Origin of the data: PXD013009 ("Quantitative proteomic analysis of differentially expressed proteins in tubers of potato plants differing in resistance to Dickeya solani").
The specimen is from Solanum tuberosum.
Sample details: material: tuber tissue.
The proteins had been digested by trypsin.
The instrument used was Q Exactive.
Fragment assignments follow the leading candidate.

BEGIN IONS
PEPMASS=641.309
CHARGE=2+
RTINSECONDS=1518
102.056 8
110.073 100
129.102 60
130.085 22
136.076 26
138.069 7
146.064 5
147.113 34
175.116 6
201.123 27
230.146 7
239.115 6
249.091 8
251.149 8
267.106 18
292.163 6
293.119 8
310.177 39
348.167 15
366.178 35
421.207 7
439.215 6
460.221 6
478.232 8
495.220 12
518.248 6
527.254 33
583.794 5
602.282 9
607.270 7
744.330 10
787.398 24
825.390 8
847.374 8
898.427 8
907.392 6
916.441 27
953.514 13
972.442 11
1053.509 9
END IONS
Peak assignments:
  147.113 y1 +K
  310.177 y2 +Y
  439.215 y3 +E
  602.282 y4 +Y
  787.398 y6 +GK
  916.441 y7 +E
  1053.509 y8 +H
  527.254 y8++
  583.794 y9++ +L
  366.178 b3 +DLH
  495.220 b4 +E
  972.442 b8
  129.102 y1-H2O
  130.085 y1-NH3
  292.163 y2-H2O
  421.207 y3-H2O
  898.427 y7-H2O
  518.248 y8-H2O++
  348.167 b3-H2O
  825.390 b7-H2O
  201.123 a2
  239.115 internal HE-CO
  251.149 internal LH
  267.106 internal HE
  478.232 internal EGKY
  102.056 imm. E
  110.073 imm. H
  136.076 imm. Y
Best hit: DLHEGKYEYK
Certainty: near certain
Modifications: none | Formula: C58H84N14O19 | Calculated monoisotopic mass: 1280.6037 Da | Share of listed intensity explained: 86% | Bonds covered: 8 of 9 | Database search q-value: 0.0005 | Measured neutral mass: 1280.603 Da | Residues whose order the peaks leave open: G5-K6